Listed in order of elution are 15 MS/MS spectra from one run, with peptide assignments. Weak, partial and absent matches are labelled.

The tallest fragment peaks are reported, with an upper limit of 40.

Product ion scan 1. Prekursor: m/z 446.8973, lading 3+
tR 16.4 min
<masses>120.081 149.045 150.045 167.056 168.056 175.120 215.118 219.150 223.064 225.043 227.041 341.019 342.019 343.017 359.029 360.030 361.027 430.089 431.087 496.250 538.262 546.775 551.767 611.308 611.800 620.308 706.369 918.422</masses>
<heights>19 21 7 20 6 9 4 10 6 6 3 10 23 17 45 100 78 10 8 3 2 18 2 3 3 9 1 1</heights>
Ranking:
* VFTTNNGRHHR [90%]
Calculated mass: 1337.6701 Da | Order taken from the database: T4-H10
Labelled peaks: [(120.081, "immonium F"), (175.120, "y1"), (219.150, "a2"), (496.250, "y8^2"), (538.262, "y9-NH3^2"), (546.775, "y9^2"), (611.308, "y10-H2O^2"), (611.800, "y10-NH3^2"), (620.308, "y10^2")]

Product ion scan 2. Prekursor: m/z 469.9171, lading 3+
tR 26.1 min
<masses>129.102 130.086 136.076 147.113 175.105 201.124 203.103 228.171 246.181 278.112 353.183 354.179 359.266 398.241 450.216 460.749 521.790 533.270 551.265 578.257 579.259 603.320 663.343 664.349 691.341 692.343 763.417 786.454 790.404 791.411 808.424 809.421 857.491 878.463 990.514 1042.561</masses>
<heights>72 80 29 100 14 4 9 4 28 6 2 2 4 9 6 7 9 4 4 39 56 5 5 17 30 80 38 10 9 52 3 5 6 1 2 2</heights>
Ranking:
* TTYGGAAAAVRQNK [55%]
Labelled peaks: [(129.102, "y1-H2O"), (130.086, "y1-NH3"), (136.076, "immonium Y"), (147.113, "y1"), (175.105, "a2"), (203.103, "b2"), (278.112, "internal YGG"), (521.790, "y11^2"), (603.320, "y12^2"), (786.454, "y7"), (857.491, "y8"), (1042.561, "y11")]

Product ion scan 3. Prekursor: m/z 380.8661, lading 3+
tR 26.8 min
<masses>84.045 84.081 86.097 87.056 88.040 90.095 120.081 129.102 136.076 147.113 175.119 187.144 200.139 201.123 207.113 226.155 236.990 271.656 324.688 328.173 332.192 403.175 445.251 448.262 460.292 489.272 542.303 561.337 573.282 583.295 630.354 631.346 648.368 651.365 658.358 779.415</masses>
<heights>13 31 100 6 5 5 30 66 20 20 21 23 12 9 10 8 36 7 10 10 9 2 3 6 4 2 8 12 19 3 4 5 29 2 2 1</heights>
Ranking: no confident match

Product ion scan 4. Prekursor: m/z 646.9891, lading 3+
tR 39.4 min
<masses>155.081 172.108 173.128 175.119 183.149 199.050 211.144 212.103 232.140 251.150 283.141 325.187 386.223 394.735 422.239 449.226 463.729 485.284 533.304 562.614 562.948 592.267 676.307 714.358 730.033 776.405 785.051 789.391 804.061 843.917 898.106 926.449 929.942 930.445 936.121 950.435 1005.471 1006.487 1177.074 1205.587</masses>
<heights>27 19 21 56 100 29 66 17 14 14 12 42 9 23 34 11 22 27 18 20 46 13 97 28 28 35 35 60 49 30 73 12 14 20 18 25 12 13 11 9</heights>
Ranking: no reliable match

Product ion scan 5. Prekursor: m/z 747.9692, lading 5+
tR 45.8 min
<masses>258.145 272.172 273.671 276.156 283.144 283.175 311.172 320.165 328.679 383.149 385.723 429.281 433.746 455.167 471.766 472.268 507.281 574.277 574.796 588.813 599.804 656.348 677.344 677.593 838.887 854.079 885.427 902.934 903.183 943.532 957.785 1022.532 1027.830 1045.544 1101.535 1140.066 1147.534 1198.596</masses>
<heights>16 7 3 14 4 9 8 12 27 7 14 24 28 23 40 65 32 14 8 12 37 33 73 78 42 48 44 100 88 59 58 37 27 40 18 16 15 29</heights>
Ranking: not identified

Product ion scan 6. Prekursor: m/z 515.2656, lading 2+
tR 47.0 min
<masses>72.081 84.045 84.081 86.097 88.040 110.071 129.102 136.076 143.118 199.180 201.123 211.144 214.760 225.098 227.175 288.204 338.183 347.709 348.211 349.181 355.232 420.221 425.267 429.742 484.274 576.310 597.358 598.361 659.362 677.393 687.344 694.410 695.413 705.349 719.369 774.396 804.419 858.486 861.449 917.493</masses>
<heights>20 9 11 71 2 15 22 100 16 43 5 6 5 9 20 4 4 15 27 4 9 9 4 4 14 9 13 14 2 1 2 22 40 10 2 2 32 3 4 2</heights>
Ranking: no confident match

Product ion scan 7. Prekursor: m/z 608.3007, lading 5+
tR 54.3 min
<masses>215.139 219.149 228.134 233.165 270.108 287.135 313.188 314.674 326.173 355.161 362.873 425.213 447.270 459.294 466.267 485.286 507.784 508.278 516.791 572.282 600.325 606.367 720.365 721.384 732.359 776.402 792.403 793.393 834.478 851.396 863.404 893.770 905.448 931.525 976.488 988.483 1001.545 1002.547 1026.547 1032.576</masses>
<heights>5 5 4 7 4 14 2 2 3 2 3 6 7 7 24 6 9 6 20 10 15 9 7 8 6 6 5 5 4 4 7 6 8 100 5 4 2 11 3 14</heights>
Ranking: no peptide assigned

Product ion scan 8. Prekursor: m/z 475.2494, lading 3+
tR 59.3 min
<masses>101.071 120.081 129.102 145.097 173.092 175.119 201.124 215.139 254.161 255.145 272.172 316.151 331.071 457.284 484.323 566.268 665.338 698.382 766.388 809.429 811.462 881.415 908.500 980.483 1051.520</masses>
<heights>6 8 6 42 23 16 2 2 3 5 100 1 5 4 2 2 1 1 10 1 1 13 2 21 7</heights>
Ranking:
* TAVDTVFRFDPR [65%]
Labelled peaks: [(120.081, "immonium F"), (145.097, "a2"), (173.092, "b2"), (175.119, "y1"), (201.124, "internal TV"), (254.161, "y2-H2O"), (255.145, "y2-NH3"), (272.172, "y2"), (316.151, "internal VDT"), (566.268, "internal FRFD")]

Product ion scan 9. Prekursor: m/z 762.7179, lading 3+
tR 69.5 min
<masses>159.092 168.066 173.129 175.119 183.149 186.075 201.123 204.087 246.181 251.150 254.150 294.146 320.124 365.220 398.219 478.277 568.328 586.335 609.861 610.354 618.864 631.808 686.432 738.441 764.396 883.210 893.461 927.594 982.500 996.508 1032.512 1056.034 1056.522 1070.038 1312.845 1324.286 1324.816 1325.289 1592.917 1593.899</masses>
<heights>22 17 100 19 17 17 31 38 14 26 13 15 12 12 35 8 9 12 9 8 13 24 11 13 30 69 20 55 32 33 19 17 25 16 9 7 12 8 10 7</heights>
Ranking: none found

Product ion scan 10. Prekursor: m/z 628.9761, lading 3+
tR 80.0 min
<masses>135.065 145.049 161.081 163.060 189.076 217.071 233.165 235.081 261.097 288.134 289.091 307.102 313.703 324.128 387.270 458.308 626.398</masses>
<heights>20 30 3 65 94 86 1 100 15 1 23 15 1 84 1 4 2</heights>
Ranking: unidentified

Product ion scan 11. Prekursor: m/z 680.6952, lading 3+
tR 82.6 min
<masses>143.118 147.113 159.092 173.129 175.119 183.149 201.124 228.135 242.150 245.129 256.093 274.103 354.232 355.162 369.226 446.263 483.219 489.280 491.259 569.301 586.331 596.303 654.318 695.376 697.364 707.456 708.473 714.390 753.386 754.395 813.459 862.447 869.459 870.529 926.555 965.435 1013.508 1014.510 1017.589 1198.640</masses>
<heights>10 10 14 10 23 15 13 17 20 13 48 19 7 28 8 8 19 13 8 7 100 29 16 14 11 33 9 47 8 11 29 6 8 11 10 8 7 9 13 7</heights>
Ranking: not identified

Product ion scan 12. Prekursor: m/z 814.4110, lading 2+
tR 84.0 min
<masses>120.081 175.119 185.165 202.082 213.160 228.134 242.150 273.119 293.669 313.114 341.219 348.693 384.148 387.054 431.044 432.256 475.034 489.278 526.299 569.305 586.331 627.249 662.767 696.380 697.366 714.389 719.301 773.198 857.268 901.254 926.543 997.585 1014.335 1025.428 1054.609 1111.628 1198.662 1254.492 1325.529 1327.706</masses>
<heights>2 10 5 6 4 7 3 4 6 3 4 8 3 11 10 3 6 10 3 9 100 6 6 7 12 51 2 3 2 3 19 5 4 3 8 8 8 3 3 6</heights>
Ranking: unassigned

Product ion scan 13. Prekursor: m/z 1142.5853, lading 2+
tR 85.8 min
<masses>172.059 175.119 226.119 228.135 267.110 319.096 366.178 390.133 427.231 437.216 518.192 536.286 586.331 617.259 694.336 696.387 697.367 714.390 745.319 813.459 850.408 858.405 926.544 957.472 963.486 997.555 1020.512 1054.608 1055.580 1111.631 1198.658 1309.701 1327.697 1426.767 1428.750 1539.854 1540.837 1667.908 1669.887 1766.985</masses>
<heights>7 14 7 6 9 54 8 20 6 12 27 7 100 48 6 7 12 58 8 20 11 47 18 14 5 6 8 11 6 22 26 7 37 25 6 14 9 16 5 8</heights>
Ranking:
* KEDELELRKGEM(ox)FLVFER [70%]
Labelled peaks: [(175.119, "y1"), (714.390, "y11^2"), (957.472, "y7"), (1198.658, "b10"), (1309.701, "b11-H2O"), (1327.697, "b11"), (1540.837, "y12"), (1669.887, "y13")]

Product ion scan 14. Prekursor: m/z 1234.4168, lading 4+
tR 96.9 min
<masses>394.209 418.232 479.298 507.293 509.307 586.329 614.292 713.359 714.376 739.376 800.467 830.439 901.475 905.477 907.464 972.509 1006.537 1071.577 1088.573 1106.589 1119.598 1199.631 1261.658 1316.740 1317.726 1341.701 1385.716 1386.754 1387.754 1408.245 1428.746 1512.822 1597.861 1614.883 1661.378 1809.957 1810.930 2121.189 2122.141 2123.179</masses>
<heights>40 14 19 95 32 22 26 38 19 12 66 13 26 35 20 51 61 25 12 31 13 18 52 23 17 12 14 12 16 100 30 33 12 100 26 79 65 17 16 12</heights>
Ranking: no confident match

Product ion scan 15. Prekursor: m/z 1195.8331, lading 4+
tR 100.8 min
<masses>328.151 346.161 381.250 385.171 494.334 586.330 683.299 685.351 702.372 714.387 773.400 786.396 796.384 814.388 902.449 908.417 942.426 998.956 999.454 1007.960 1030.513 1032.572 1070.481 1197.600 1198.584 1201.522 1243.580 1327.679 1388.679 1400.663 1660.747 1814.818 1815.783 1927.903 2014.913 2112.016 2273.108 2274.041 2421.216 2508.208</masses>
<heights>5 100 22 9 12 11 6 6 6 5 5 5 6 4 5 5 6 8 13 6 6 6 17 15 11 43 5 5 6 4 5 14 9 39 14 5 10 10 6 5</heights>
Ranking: unknown

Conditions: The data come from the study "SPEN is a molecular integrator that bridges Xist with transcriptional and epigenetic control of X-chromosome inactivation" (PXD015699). Material from Mus musculus was analysed. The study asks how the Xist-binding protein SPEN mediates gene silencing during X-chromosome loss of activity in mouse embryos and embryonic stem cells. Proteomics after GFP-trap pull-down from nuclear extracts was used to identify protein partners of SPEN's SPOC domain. Recorded for this sample: material: nuclear extract; extract: GFP-trap immunoprecipitate. Proteolysis: trypsin. Setup: Q Exactive HF-X, HCD.